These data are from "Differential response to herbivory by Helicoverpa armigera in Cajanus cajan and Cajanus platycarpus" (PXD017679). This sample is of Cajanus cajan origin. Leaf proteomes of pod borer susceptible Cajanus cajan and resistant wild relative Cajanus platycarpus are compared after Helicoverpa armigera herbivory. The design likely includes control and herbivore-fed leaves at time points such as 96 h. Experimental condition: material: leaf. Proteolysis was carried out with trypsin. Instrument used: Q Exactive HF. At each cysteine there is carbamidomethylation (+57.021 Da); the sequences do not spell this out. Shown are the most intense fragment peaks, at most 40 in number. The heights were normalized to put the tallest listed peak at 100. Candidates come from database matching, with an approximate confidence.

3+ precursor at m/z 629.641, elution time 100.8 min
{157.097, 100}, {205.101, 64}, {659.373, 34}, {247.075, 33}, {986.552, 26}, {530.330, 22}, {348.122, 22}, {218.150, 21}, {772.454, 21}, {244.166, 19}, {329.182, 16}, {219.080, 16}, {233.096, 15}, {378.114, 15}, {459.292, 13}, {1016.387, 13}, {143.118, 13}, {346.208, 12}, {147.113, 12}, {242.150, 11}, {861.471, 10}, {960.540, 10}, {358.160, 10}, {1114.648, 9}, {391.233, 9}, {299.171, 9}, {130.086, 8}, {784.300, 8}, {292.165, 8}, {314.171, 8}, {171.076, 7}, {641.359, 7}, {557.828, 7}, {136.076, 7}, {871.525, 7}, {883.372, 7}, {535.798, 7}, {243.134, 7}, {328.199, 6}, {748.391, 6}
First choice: TMDMMYKDVIEALQAK
ID confidence: 99%
Elemental formula: C81H135N19O26S3 | Calculated monoisotopic mass: 1885.8988 Da | Intensity explained: 67% | Backbone bonds with an ion: 12 of 15 | Protein match: Phospholipase D (KK1_003054, A0A151SPP5) | Taxon: Cajanus cajan | Measured neutral mass: 1885.901 Da
Peak identities: 130.086 y1-NH3 | 136.076 imm(Y) | 147.113 y1 | 205.101 a2 | 218.150 y2 | 219.080 internal MD-CO | 233.096 b2 | 242.150 internal LQ | 243.134 internal IE | 247.075 internal MD | 292.165 internal YK | 314.171 internal IEA | 328.199 y3-H2O | 329.182 y3-NH3 | 346.208 y3 | 348.122 b3 | 378.114 internal MDM | 459.292 y4 | 530.330 y5 | 557.828 y10 2+ | 641.359 y6-H2O | 659.373 y6 | 772.454 y7 | 871.525 y8 | 986.552 y9 | 1016.387 b8 | 1114.648 y10